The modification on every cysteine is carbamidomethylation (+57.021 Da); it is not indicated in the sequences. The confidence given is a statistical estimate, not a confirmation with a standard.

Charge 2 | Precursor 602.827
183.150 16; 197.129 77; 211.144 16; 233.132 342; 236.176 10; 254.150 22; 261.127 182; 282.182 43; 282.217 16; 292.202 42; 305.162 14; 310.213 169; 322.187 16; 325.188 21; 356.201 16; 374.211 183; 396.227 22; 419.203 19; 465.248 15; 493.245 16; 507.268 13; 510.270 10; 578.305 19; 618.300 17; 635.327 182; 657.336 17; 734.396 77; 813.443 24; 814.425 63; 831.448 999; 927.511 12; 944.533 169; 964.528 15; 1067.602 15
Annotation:
322.187 y2+
507.268 y4+
578.305 y5+
635.327 y6+
734.396 y7+
831.448 y8+
944.533 y9+
261.127 b2+
374.211 b3+
305.162 y2-NH3+
419.203 y3-NH3+
618.300 y6-NH3+
814.425 y8-NH3+
927.511 y9-NH3+
197.129 b2-CH4SO+
310.213 b3-CH4SO+
356.201 b3-H2O+
233.132 a2+
183.150 int. LP-CO
211.144 int. LP
254.150 int. PVG
325.188 int. PVGA
396.227 int. PVGAA
510.270 int. PVGAAN
Match: M[+15.9949]ILPVGAANFR
Confidence in the match: 99%
Elemental formula: C54H89N15O14S | Calculated monoisotopic mass: 1203.6434 Da | Backbone bonds with an ion: 7 of 10 | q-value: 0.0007 | Protein match: Alpha-enolase (ENO1, P06733) | Location: 169-179 | Organism: Homo sapiens | Neutral mass: 1203.639 Da | Termini: one end was not made by the enzyme | Stretches of unproven order: M1-I2, A8-N9, F10-R11

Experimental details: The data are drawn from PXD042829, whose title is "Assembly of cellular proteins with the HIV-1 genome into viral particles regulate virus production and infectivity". The origin of the sample is Homo sapiens. ivRIC and PURA/B IP eluates by SP3, Rev IP by FASP, SupT1 lysates by urea digestion; TCEP/CAA, trypsin; nanoLC C18 (30 or 60 min gradient) on Q Exactive, DDA top10 HCD; MaxQuant LFQ/iBAQ. Recorded for this sample: strain: SupT1; material: whole-cell lysate; dataset: whole-cell proteome. Protease for the digest: trypsin. The instrument in this experiment was Q Exactive. Fragment m/z values are singly charged equivalents where a charge could be assigned, and as recorded otherwise.